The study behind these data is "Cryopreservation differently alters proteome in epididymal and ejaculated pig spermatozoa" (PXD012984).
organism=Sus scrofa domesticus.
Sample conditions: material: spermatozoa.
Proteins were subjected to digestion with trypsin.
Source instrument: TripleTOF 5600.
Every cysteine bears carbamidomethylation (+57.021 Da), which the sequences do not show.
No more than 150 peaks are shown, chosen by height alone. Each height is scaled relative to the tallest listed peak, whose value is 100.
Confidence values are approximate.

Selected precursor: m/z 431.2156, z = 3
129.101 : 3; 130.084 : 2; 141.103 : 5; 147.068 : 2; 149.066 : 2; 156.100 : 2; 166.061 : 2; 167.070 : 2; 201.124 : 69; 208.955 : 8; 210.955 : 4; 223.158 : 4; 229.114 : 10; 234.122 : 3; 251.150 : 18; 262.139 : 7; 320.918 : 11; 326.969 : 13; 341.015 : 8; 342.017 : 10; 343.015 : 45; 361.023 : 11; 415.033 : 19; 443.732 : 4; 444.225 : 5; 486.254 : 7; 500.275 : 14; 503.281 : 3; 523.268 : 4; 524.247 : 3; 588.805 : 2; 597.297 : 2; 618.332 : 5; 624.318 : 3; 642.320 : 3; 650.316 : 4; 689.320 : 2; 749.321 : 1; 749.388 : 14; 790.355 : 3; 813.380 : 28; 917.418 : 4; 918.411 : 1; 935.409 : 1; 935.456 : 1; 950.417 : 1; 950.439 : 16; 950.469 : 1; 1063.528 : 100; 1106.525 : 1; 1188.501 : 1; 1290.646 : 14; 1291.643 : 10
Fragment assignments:
1063.528  y8
201.124  a2
813.380  y6
251.150  int LH
950.439  y7
486.254  y4-17
262.139  y2
917.418  b7
650.316  y5
624.318  b5-18
129.101  y1-18
503.281  y4
642.320  b5
130.084  y1-17
588.805  y9(2+)
Putative IDs:
- DILHYM(ox)QIDK	0.99
Mods: oxidation on M6; Theoretical neutral mass: 1290.6278 Da; Error: -2.2 ppm; Share of listed intensity explained: 52%; Bond coverage: 8 of 9; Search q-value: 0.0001; Observed mass: 1290.625 Da